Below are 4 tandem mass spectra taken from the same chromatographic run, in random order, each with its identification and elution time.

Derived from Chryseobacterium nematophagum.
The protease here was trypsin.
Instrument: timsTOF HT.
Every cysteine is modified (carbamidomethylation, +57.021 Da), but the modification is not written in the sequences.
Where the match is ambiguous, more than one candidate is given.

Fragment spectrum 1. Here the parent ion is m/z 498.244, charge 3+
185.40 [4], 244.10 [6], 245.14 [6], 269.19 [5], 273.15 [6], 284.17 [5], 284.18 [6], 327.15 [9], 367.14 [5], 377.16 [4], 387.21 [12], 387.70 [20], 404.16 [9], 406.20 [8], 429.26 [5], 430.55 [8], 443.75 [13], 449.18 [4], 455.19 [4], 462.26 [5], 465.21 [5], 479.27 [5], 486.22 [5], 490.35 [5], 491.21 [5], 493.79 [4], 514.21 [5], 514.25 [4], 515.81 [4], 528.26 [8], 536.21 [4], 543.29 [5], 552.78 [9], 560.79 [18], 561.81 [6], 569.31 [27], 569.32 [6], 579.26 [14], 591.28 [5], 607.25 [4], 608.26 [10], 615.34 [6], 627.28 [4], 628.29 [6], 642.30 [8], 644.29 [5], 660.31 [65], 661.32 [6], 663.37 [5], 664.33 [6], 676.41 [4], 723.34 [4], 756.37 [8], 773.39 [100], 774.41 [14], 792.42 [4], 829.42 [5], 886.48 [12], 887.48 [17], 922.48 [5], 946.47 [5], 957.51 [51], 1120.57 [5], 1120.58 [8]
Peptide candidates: {"EGWYAILDNFHK": "99%"}
Peak identities:
284.17: y2
660.31: y5
773.39: y6
387.21: y6(2+)
886.48: y7
443.75: y7(2+)
957.51: y8
479.27: y8(2+)
1120.58: y9
560.79: y9(2+)
536.21: b4
607.25: b5
528.26: y4-17
642.30: y5-18
756.37: y6-17
579.26: a5
Retention time: 49.5 min

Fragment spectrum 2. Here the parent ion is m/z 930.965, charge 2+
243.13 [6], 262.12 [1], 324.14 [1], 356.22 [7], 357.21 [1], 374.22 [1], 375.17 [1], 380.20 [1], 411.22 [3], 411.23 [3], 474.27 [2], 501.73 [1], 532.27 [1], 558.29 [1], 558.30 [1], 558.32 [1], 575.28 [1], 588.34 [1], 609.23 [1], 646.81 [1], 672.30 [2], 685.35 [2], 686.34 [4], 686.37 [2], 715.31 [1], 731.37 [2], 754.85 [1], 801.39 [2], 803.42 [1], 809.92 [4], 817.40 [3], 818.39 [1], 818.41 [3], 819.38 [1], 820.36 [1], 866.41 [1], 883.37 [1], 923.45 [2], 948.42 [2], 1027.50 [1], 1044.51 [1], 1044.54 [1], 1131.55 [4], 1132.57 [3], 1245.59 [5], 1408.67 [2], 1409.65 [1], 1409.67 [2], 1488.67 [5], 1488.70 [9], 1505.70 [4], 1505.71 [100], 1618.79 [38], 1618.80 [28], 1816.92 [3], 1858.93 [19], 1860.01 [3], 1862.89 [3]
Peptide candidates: {"IELPYNSNLMQFTYK": "99%"}
Peak identities:
411.23: y3
558.29: y4
686.34: y5
1044.51: y8
1131.55: y9
1245.59: y10
1408.67: y11
1505.71: y12
1618.79: y13
243.13: b2
356.22: b3
817.40: b7
1044.54: b9
1488.70: y12-17
801.39: y13-17(2+)
1027.50: b9-17
1409.67: y11+i
Retention time: 50.3 min

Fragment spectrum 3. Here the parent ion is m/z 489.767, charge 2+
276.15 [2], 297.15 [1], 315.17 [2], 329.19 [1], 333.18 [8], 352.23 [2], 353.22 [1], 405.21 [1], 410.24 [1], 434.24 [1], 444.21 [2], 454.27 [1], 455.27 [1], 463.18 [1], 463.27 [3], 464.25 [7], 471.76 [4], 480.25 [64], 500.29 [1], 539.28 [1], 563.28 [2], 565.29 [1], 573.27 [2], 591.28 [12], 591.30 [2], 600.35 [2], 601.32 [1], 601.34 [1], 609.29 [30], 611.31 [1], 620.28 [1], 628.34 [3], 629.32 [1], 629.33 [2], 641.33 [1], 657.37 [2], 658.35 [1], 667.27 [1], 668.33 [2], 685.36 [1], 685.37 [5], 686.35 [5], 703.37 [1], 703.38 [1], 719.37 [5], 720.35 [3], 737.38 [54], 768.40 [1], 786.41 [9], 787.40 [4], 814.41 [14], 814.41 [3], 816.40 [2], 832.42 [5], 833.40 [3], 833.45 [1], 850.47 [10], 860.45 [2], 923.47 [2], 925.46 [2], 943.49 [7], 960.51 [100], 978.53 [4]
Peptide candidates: {"QLKEFGEK": "99%"}
Peak identities:
276.15: y2
333.18: y3
480.25: y4
609.29: y5
737.38: y6
850.47: y7
703.38: b6
832.42: b7
315.17: y3-18
591.28: y5-18
719.37: y6-18
720.35: y6-17
833.45: y7-17
352.23: b3-18
353.22: b3-17
628.34: b5-18
629.33: b5-17
685.37: b6-18
686.35: b6-17
814.41: b7-18
978.53: precursor
405.21: int(KEF)
463.18: int(EFGE)
Retention time: 19.3 min

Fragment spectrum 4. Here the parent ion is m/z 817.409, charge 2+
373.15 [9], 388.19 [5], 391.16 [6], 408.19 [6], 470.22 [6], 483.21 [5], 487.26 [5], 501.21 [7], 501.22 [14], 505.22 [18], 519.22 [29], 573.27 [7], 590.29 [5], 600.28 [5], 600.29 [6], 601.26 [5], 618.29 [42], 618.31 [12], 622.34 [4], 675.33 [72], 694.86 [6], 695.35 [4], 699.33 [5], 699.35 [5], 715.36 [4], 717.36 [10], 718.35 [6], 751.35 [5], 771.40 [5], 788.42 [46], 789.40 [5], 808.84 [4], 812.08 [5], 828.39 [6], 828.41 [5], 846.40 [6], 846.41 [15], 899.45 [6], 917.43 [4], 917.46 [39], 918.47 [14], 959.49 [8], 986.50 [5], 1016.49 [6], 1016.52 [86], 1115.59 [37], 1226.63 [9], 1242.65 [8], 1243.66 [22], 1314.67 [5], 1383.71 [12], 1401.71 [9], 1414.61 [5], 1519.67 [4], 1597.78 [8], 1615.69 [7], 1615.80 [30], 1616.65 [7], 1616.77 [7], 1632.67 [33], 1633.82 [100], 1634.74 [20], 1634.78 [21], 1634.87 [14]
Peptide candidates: {"MTSAQVVELGLNDEK": "99%"}
Peak identities:
505.22: y4
618.31: y5
675.33: y6
788.42: y7
917.46: y8
1115.59: y10
622.34: y11(2+)
1314.67: y12
1401.71: y13
391.16: b4
519.22: b5
618.29: b6
717.36: b7
846.40: b8
959.49: b9
1016.52: b10
1243.66: b12
600.29: y5-18
771.40: y7-17
899.45: y8-18
1383.71: y13-18
373.15: b4-18
501.22: b5-18
600.28: b6-18
601.26: b6-17
699.35: b7-18
828.39: b8-18
1226.63: b12-17
590.29: a6
1633.82: precursor
Retention time: 39.7 min